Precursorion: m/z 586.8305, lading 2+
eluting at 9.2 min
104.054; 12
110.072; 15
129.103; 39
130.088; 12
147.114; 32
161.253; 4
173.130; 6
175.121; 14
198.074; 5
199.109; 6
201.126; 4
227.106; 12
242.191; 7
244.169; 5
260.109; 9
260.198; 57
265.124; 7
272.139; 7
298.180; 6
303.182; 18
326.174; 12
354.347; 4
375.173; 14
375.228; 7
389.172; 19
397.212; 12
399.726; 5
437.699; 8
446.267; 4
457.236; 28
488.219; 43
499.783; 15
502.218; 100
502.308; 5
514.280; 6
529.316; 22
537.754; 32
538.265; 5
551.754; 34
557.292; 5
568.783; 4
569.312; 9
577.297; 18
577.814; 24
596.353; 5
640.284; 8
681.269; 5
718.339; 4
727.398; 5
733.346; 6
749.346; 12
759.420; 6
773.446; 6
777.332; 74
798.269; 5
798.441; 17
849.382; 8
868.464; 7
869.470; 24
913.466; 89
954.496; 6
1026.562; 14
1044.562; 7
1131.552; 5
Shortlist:
1) DRKPVMADLK, probability 99%
PTMs: none
Chemical formula: C50H89N15O15S
Monoisotopic mass: 1171.6383 Da
Precursor mass error: +6.9 ppm
Intensity explained: 39%
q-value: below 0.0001
Residues whose order the peaks leave open: K3-V5
Peaks accounted for: 147.114 -> y1 | 260.198 -> y2 | 375.228 -> y3 | 446.267 -> y4 | 577.297 -> y5 | 529.316 -> y9^2 | 272.139 -> b2 | 596.353 -> b5 | 727.398 -> b6 | 798.441 -> b7 | 399.726 -> b7^2 | 913.466 -> b8 | 457.236 -> b8^2 | 1026.562 -> b9 | 129.103 -> y1-H2O | 130.088 -> y1-NH3 | 242.191 -> y2-H2O | 577.814 -> prec-H2O^2 | 104.054 -> Imm-M

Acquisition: The sample derives from Acididesulfobacillus acetoxydans. Conditions of this sample: strain: DSM 29876; material: cells; medium: anoxic basal medium with glycerol and yeast extract; time: mid-exponential phase; treatment: nitrate as electron acceptor (20 mM nitrate). The protease here was trypsin. Instrument used: Orbitrap Exploris 480. Fragmentation used: HCD.